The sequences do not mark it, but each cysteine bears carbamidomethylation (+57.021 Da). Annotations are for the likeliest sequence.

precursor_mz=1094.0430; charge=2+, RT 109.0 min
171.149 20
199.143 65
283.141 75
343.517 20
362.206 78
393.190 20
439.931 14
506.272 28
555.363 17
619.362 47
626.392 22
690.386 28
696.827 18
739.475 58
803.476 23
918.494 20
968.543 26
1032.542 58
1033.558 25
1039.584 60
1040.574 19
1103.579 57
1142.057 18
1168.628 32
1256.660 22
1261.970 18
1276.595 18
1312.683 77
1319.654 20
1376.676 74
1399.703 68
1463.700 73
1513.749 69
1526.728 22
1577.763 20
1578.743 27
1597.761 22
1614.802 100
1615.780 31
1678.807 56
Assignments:
mz,ion
393.19,y3 +M(+15.99)AR
506.27,y4 +L
619.36,y5 +L
690.39,y6 +A
803.48,y7 +L
918.49,y8 +D
1032.54,y9 +N
1103.58,y10 +A
1319.65,y12 +SE
1376.68,y13 +G
1463.70,y14 +S
1577.76,y15 +N
1678.81,y16 +T
199.14,b2 +VV
362.21,b3 +Y
626.39,y6-CH4SO
739.48,y7-CH4SO
968.54,y9-CH4SO
1039.58,y10-CH4SO
1168.63,y11-CH4SO
1312.68,y13-CH4SO
1399.70,y14-CH4SO
1513.75,y15-CH4SO
1614.80,y16-CH4SO
171.15,a2
Candidate: VVYFTNSGSEANDLALLM(+15.99)AR
Posterior probability: 99%
Modifications: oxidation on M18
Calculated monoisotopic mass: 2186.0678 Da
Mass error: +1.7 ppm
Matched intensity: 77%
Backbone bonds with an ion: 15 of 19
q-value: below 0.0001
Protein's organism: Mytilus edulis
Order not shown by the fragments: S9-E10, M18-R20

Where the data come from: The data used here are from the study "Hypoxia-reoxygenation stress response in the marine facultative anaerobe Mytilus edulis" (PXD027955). Sampled organism(s): Mytilus edulis. Conditions of this sample: material: digestive gland mitochondria; extract: phosphoprotein enrichment; treatment: normoxic control. The proteins had been digested by trypsin. Spectrometer: Q Exactive.